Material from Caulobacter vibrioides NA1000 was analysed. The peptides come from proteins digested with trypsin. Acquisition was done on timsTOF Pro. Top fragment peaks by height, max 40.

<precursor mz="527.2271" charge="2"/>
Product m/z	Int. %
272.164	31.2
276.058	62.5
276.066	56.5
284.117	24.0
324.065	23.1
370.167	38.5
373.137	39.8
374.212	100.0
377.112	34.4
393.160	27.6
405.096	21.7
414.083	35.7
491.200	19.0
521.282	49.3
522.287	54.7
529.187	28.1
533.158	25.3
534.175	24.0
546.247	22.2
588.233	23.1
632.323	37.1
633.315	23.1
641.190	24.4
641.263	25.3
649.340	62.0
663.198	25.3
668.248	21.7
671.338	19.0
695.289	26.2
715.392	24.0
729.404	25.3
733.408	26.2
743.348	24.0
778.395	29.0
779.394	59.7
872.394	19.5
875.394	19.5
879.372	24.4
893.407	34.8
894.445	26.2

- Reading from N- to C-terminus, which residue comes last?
  Arginine, written R.

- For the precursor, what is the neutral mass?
  Neutral mass = 2 × (m/z − 1.00728) = 1052.440 Da.

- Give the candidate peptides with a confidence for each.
  C[+57.0215]DEQFGAAR [confident]

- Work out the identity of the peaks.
    276.066 b2
  373.137 int(DEQ)
  374.212 y4
  377.112 a3
  521.282 y5
  533.158 b4
  632.323 y6-17
  649.340 y6
  663.198 b5-17
  778.395 y7
  875.394 y8-18
  893.407 y8